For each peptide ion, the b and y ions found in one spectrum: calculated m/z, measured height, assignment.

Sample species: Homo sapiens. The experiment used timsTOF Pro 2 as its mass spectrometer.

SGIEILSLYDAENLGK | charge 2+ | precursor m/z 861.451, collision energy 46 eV
#1 258.14 (I=999) "b3"
#2 387.19 (I=397) "b4"
#3 431.26 (I=521) "y4"
#4 500.27 (I=496) "b5"
#5 613.36 (I=372) "b6"
#6 631.34 (I=602) "y6"
#7 746.37 (I=56) "y7"
#8 813.47 (I=310) "b8"
#9 909.43 (I=906) "y8"
#10 1022.52 (I=403) "y9"
#11 1109.55 (I=832) "y10"
#12 1222.63 (I=391) "y11"
#13 1335.72 (I=720) "y12"
#14 1464.76 (I=397) "y13"

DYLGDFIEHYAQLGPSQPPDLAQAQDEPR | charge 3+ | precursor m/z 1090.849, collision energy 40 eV
#1 279.10 (I=77) "b2"
#2 449.20 (I=777) "b4"
#3 668.83 (I=802) "y12++"
#4 783.37 (I=393) "b13++"
#5 811.88 (I=828) "b14++"
#6 824.90 (I=854) "y15++"
#7 914.43 (I=538) "y8"
#8 967.95 (I=999) "b17++"
#9 1336.65 (I=658) "y12"
#10 1622.75 (I=94) "b14"

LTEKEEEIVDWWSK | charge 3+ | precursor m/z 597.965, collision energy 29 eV
#1 420.22 (I=594) "y3"
#2 430.21 (I=473) "b7++"
#3 467.25 (I=531) "y7++"
#4 486.75 (I=562) "b8++"
#5 601.32 (I=310) "b5"
#6 606.30 (I=599) "y4"
#7 721.33 (I=641) "y5"
#8 730.36 (I=226) "b6"
#9 789.38 (I=452) "y12++"
#10 820.40 (I=846) "y6"
#11 839.90 (I=484) "y13++"
#12 859.40 (I=999) "b7"
#13 933.48 (I=305) "y7"
#14 972.49 (I=189) "b8"
#15 1062.53 (I=494) "y8"
#16 1186.58 (I=116) "b10"
#17 1191.57 (I=200) "y9"
#18 1320.61 (I=226) "y10"

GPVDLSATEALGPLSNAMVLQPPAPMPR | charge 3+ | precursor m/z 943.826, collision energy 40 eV
#1 272.17 (I=472) "y2"
#2 383.21 (I=536) "y7++"
#3 500.26 (I=291) "y4"
#4 569.29 (I=291) "b6"
#5 640.33 (I=327) "b7"
#6 654.35 (I=86) "y12++"
#7 668.35 (I=268) "y6"
#8 741.38 (I=232) "b8"
#9 765.41 (I=999) "y7"
#10 870.42 (I=114) "b9"
#11 893.47 (I=440) "y8"
#12 941.46 (I=645) "b10"
#13 1006.55 (I=164) "y9"
#14 1054.54 (I=404) "b11"
#15 1105.62 (I=322) "y10"
#16 1111.56 (I=395) "b12"
#17 1236.66 (I=191) "y11"
#18 1321.70 (I=182) "b14"
#19 1508.77 (I=318) "y14"

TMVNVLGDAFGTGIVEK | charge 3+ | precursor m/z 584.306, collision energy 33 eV
#1 233.10 (I=490) "b2"
#2 332.16 (I=302) "b3"
#3 375.22 (I=458) "y3"
#4 425.74 (I=408) "y8++"
#5 446.21 (I=632) "b4"
#6 488.31 (I=490) "y4"
#7 545.28 (I=889) "b5"
#8 545.33 (I=999) "y5"
#9 547.28 (I=261) "y11++"
#10 646.38 (I=426) "y6"
#11 653.36 (I=353) "y13++"
#12 658.36 (I=238) "b6"
#13 703.40 (I=884) "y7"
#14 715.38 (I=284) "b7"
#15 825.43 (I=257) "y16++"
#16 830.41 (I=353) "b8"
#17 850.47 (I=921) "y8"
#18 901.44 (I=422) "b9"
#19 921.50 (I=225) "y9"
#20 1036.53 (I=188) "y10"
#21 1093.55 (I=307) "y11"

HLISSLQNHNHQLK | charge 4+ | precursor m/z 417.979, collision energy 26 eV
#1 251.15 (I=426) "b2"
#2 260.20 (I=519) "y2"
#3 320.18 (I=426) "y5++"
#4 364.23 (I=407) "b3"
#5 388.26 (I=323) "y3"
#6 388.71 (I=700) "y6++"
#7 445.73 (I=901) "y7++"
#8 451.27 (I=480) "b4"
#9 525.31 (I=563) "y4"
#10 538.30 (I=411) "b5"
#11 566.30 (I=573) "y9++"
#12 609.82 (I=558) "y10++"
#13 639.36 (I=999) "y5"
#14 641.33 (I=539) "b11++"
#15 651.38 (I=333) "b6"
#16 776.42 (I=397) "y6"
#17 779.44 (I=362) "b7"
#18 890.46 (I=245) "y7"
#19 1018.52 (I=44) "y8"

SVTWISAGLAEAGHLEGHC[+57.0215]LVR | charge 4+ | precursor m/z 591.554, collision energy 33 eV
#1 547.30 (I=679) "y4"
#2 560.79 (I=761) "y9++"
#3 589.30 (I=999) "y10++"
#4 624.82 (I=459) "y11++"
#5 689.34 (I=349) "y12++"
#6 724.86 (I=505) "y13++"
#7 781.40 (I=534) "y14++"
#8 809.91 (I=447) "y15++"
#9 845.43 (I=685) "y16++"
#10 870.43 (I=343) "y7"
#11 888.94 (I=500) "y17++"
#12 945.49 (I=807) "y18++"
#13 983.51 (I=430) "y8"

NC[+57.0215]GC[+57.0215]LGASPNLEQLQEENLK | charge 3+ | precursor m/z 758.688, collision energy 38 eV
#1 260.20 (I=763) "y2"
#2 275.08 (I=695) "b2"
#3 332.10 (I=526) "b3"
#4 437.24 (I=911) "y7++"
#5 492.13 (I=398) "b4"
#6 503.28 (I=493) "y4"
#7 565.79 (I=547) "y9++"
#8 605.22 (I=446) "b5"
#9 632.32 (I=479) "y5"
#10 662.24 (I=439) "b6"
#11 727.88 (I=918) "y12++"
#12 733.28 (I=702) "b7"
#13 760.38 (I=290) "y6"
#14 820.31 (I=310) "b8"
#15 873.47 (I=999) "y7"
#16 917.36 (I=405) "b9"
#17 1001.53 (I=358) "y8"
#18 1031.40 (I=533) "b10"
#19 1130.57 (I=67) "y9"
#20 1273.53 (I=324) "b12"

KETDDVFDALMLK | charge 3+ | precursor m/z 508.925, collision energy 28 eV
#1 258.14 (I=686) "b2"
#2 419.23 (I=726) "y7++"
#3 474.22 (I=757) "b4"
#4 504.32 (I=676) "y4"
#5 575.36 (I=999) "y5"
#6 589.25 (I=959) "b5"
#7 688.31 (I=827) "b6"
#8 690.39 (I=616) "y6"
#9 837.45 (I=656) "y7"
#10 1021.45 (I=676) "b9"

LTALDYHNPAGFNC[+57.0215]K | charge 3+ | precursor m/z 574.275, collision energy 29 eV
#1 421.19 (I=503) "y3"
#2 464.73 (I=932) "b8++"
#3 604.27 (I=918) "y10++"
#4 625.28 (I=488) "y5"
#5 661.78 (I=163) "y11++"
#6 677.35 (I=385) "b6"
#7 696.31 (I=562) "y6"
#8 718.32 (I=303) "y12++"
#9 753.84 (I=962) "y13++"
#10 793.37 (I=799) "y7"
#11 804.37 (I=999) "y14++"
#12 907.41 (I=348) "y8"
#13 928.45 (I=81) "b8"
#14 1044.47 (I=518) "y9"
#15 1322.56 (I=229) "y11"

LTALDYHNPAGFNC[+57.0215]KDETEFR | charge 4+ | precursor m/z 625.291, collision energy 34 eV
#1 286.18 (I=482) "b3"
#2 322.19 (I=360) "y2"
#3 451.23 (I=416) "y3"
#4 462.72 (I=538) "y7++"
#5 514.29 (I=238) "b5"
#6 542.74 (I=482) "y8++"
#7 552.28 (I=436) "y4"
#8 599.76 (I=512) "y9++"
#9 673.30 (I=390) "y10++"
#10 681.32 (I=279) "y5"
#11 701.81 (I=426) "y11++"
#12 737.33 (I=411) "y12++"
#13 785.85 (I=461) "y13++"
#14 787.86 (I=461) "b14++"
#15 796.35 (I=999) "y6"
#16 842.87 (I=299) "y14++"
#17 909.42 (I=177) "b16++"
#18 911.40 (I=603) "y15++"
#19 924.44 (I=335) "y7"
#20 928.45 (I=370) "b8"
#21 992.93 (I=223) "y16++"
#22 1050.45 (I=441) "y17++"
#23 1084.47 (I=852) "y8"
#24 1106.99 (I=360) "y18++"
#25 1198.52 (I=325) "y9"
#26 1402.61 (I=233) "y11"
#27 1473.64 (I=294) "y12"
#28 1570.70 (I=299) "y13"

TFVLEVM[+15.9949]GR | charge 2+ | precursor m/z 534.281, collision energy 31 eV
#1 249.12 (I=248) "b2"
#2 348.19 (I=153) "b3"
#3 379.18 (I=561) "y3"
#4 478.24 (I=366) "y4"
#5 607.29 (I=506) "y5"
#6 689.39 (I=147) "b6"
#7 720.37 (I=999) "y6"
#8 819.44 (I=529) "y7"
#9 836.42 (I=166) "b7"

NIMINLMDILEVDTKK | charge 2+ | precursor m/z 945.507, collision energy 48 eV
#1 228.13 (I=385) "b2"
#2 359.17 (I=999) "b3"
#3 376.26 (I=978) "y3"
#4 472.26 (I=350) "b4"
#5 491.28 (I=535) "y4"
#6 586.30 (I=542) "b5"
#7 590.35 (I=228) "y5"
#8 699.39 (I=400) "b6"
#9 719.39 (I=806) "y6"
#10 832.48 (I=642) "y7"
#11 945.45 (I=564) "b8"
#12 945.56 (I=728) "y8"
#13 1058.54 (I=549) "b9"
#14 1060.59 (I=528) "y9"
#15 1171.62 (I=564) "b10"
#16 1191.63 (I=414) "y10"
#17 1304.71 (I=378) "y11"
#18 1418.76 (I=157) "y12"
#19 1514.76 (I=171) "b13"
#20 1531.84 (I=471) "y13"
#21 1662.88 (I=400) "y14"

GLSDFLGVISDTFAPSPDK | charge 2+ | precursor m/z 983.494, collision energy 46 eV
#1 359.19 (I=456) "y3"
#2 373.17 (I=481) "b4"
#3 446.22 (I=471) "y4"
#4 520.24 (I=248) "b5"
#5 543.28 (I=445) "y5"
#6 614.31 (I=513) "y6"
#7 633.32 (I=999) "b6"
#8 789.41 (I=285) "b8"
#9 902.50 (I=336) "b9"
#10 989.53 (I=285) "b10"
#11 1064.49 (I=352) "y10"
#12 1177.57 (I=171) "y11"
#13 1276.64 (I=104) "y12"
#14 1333.66 (I=336) "y13"